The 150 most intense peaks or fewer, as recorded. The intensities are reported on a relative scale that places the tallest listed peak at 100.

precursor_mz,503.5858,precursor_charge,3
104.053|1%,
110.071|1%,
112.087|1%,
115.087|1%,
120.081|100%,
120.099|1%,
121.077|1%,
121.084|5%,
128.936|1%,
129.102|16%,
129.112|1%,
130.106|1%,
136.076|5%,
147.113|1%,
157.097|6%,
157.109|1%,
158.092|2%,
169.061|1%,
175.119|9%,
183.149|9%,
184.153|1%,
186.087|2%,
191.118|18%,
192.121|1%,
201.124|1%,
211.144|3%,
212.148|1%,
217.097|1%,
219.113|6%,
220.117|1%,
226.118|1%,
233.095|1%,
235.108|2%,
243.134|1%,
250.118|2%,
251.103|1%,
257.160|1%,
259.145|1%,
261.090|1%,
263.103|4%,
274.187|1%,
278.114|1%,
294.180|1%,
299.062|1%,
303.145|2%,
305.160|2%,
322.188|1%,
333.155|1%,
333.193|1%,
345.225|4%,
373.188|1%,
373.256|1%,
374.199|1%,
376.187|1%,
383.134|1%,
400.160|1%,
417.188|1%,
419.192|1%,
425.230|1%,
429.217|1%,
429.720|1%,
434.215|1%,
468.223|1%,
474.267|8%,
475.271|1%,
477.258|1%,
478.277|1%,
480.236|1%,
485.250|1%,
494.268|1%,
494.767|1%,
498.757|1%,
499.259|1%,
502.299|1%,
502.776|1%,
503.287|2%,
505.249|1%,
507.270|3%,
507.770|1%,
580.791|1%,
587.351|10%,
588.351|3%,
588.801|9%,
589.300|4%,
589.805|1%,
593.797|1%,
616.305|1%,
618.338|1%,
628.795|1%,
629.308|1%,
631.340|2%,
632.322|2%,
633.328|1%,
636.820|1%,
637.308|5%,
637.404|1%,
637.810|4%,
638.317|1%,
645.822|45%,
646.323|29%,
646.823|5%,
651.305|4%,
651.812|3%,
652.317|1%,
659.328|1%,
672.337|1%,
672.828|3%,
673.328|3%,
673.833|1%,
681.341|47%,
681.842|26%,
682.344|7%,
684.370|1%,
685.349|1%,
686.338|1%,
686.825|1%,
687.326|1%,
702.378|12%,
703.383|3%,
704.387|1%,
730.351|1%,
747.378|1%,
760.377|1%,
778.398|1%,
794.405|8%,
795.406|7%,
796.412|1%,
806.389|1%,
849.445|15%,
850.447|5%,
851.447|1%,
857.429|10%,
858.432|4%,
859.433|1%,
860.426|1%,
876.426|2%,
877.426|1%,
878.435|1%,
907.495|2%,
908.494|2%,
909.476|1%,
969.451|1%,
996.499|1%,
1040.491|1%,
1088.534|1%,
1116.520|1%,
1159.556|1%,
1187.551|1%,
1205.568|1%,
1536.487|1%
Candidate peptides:
1) FANYRPQFYFR	99%
Calculated monoisotopic mass: 1507.7361 Da
Error: -0.3 ppm
Intensity explained: 68%
Bond coverage: 10 of 10
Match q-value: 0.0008
From protein: Elongation factor Tu (tuf1, A1B002)
Protein's organism: Paracoccus denitrificans
Neutral mass: 1507.736 Da
Order not shown by the fragments: none
Fragment annotation:
112.09	immonium R-NH3
120.08	immonium F
121.08	immonium F iso1
129.11	immonium R
136.08	immonium Y
157.11	y_1-H2O
158.09	y_1-NH3
175.12	y_1
186.09	internal-AN
191.12	a_2
192.12	a_2 iso1
219.11	b_2
220.12	b_2 iso1
226.12	internal-PQ
250.12	internal-NY-CO
278.11	internal-NY
305.16	a_3
322.19	y_2
333.16	b_3
373.19	internal-PQF
429.22	y_6²⁺
429.72	y_6²⁺ iso1
434.22	internal-NYR
468.22	y_3-NH3
485.25	y_3
498.76	y_7-NH3²⁺
499.26	y_7-NH3²⁺ iso1
505.25	internal-ANYR
507.27	y_7²⁺
507.77	y_7²⁺ iso1
588.80	y_8²⁺
589.30	y_8²⁺ iso1
589.81	y_8²⁺ iso2
632.32	y_4
633.33	y_4 iso1
637.31	y_9-NH3²⁺
637.81	y_9-NH3²⁺ iso1
638.32	y_9-NH3²⁺ iso2
645.82	y_9²⁺
646.32	y_9²⁺ iso1
646.82	y_9²⁺ iso2
672.83	y_10-NH3²⁺
673.33	y_10-NH3²⁺ iso1
673.83	y_10-NH3²⁺ iso2
681.34	y_10²⁺
681.84	y_10²⁺ iso1
682.34	y_10²⁺ iso2
760.38	y_5
857.43	y_6
858.43	y_6 iso1
859.43	y_6 iso2
996.50	y_7-NH3

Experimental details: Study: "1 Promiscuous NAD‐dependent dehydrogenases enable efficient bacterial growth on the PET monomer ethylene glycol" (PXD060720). Biological source: Paracoccus denitrificans SD1. Digest: trypsin. Recorded with HCD fragmentation (instrument: Orbitrap Exploris 480).